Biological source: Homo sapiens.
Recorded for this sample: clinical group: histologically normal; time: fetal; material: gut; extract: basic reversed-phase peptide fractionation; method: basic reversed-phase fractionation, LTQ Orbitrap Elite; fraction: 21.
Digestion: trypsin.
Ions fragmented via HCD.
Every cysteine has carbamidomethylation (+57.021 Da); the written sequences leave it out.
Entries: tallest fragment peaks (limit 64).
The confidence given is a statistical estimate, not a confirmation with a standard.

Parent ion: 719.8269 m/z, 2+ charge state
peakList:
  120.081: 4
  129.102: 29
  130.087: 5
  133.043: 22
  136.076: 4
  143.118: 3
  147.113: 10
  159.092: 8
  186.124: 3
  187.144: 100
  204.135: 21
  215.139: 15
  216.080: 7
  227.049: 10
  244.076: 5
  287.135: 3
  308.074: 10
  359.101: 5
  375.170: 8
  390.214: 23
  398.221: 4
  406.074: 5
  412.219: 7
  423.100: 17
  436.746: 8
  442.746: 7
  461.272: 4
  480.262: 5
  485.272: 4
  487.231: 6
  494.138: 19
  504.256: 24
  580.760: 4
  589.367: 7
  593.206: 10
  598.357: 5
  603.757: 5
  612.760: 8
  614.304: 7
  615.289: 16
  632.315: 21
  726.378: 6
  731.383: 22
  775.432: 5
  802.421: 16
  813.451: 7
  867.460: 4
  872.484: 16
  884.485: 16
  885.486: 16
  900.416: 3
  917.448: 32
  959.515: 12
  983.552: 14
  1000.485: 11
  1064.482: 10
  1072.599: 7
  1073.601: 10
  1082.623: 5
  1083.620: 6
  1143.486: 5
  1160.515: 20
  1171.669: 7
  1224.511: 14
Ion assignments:
| m/z | ion |
|---|---|
| 147.11 | y1 +K |
| 204.14 | y2 +G |
| 390.21 | y3 +W |
| 504.26 | y4 +N |
| 632.32 | y5 +Q |
| 731.38 | y6 +V |
| 802.42 | y7 +A |
| 917.45 | y8 +D |
| 1064.48 | y9 +M[+15.9949] |
| 1224.51 | y10 +C |
| 612.76 | y10 2+ |
| 215.14 | b2 +TI |
| 375.17 | b3 +C |
| 129.10 | y1-H2O |
| 130.09 | y1-NH3 |
| 186.12 | y2-H2O |
| 487.23 | y4-NH3 |
| 615.29 | y5-NH3 |
| 900.42 | y8-NH3 |
| 1000.49 | y9-CH4SO |
| 1160.52 | y10-CH4SO |
| 580.76 | y10-CH4SO 2+ |
| 603.76 | y10-H2O 2+ |
| 187.14 | a2 |
| 308.07 | internal CM[+15.9949] |
| 423.10 | internal CM[+15.9949]D |
| 494.14 | internal CM[+15.9949]DA |
| 133.04 | imm. C(cam) |
| 159.09 | imm. W |
Possible peptides:
1. TICM[+15.9949]DAVQNWGK (prob. 0.99)
Mods: oxidation on M4
Formula: C60H95N17O20S2
Theoretical neutral mass: 1437.6381 Da
Intensity explained: 67%
Cleavages seen: 10 of 11
Neutral mass: 1437.639 Da